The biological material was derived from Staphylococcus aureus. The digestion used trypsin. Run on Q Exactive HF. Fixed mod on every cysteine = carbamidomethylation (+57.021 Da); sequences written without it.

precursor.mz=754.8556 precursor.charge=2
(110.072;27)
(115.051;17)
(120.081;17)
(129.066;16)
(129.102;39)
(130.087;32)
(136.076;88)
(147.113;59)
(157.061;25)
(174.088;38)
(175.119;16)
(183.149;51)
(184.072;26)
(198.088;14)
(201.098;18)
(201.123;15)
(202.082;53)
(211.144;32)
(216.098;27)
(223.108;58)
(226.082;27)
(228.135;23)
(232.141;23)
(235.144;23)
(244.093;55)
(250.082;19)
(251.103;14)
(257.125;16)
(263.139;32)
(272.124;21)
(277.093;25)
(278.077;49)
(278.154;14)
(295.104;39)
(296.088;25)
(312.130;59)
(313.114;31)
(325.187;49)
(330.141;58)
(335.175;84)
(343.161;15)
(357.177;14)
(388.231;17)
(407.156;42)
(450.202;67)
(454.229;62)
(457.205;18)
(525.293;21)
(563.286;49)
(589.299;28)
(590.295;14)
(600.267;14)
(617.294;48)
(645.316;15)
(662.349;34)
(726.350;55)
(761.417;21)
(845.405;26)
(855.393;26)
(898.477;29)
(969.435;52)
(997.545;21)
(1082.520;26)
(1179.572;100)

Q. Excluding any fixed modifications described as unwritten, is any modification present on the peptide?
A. No, there is none to report.

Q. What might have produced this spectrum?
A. NSQPLNEYIDGMK
ID confidence: secure, 99%

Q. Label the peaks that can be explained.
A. y1 (147.113), y2 (278.154), y3 (335.175), y4 (450.202), y5 (563.286), y6 (726.350), y7 (855.393), y8 (969.435), y9 (1082.520), y10 (1179.572), y10(2+) (590.295), b2 (202.082), b3 (330.141), y1-18 (129.102), y1-17 (130.087), y11-18(2+) (645.316), b2-18 (184.072), b3-18 (312.130), b3-17 (313.114), a2 (174.088), internal PL-28 (183.149), internal SQ-18 (198.088), internal PL (211.144), internal SQ (216.098), internal NE-18 (226.082), internal LN (228.135), internal NE (244.093), internal PLN (325.187), internal LNE (357.177), internal NEY (407.156), internal PLNE (454.229), internal PLNEY (617.294), imm. Y (136.076)

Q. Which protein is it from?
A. Thioredoxin (NCTC8317_01881, A0AB74Q5Q8), residues 10 to 22 (other genes whose proteins hold it: 5).